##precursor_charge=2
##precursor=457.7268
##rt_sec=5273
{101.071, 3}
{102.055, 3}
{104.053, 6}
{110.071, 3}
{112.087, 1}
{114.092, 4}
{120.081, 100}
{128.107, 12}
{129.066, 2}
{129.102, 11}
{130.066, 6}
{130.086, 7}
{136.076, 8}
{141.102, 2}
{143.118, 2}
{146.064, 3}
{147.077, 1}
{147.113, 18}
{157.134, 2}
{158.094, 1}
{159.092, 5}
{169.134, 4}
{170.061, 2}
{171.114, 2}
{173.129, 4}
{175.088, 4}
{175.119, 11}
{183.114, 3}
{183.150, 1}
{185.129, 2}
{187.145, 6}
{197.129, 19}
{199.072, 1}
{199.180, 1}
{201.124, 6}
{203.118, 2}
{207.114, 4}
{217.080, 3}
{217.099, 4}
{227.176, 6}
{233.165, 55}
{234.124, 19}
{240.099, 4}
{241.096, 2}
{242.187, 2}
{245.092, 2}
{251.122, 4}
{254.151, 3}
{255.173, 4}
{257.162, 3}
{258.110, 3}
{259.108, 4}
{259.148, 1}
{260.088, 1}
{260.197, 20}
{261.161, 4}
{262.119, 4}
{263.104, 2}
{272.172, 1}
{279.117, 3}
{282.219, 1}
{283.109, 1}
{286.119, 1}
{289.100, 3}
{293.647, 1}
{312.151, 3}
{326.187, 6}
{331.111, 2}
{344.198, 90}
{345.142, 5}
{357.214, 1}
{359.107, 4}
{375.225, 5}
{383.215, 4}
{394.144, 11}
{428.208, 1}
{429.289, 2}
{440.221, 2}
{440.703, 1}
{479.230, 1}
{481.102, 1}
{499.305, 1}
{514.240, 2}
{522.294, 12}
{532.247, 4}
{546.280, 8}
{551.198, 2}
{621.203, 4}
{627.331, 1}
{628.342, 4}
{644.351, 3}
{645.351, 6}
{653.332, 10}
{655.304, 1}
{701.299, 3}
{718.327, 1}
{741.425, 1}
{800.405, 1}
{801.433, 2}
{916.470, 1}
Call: NFMFDIK, probability 99%
Matched intensity: 36% | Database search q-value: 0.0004 | Stretches of unproven order: none
Assignments: {"immonium M": 104.05, "immonium F": 120.08, "y1-H2O": 129.10, "y1-NH3": 130.09, "y1": 147.11, "a2": 234.12, "y2-H2O": 242.19, "b2-NH3": 245.09, "y2": 260.20, "b2": 262.12, "y3-H2O": 357.21, "y3": 375.23, "int MFD": 394.14, "y4": 522.29, "y5": 653.33, "y6": 800.41}

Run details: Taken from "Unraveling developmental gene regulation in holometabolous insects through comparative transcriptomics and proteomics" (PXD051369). In terms of species, the sample is from Bombyx mori. Sample conditions: material: whole animal; time: pupa, day 3 post-pupation; stage: pupa. The protease here was trypsin. Instrument: Orbitrap Exploris 480 (fragmentation by HCD).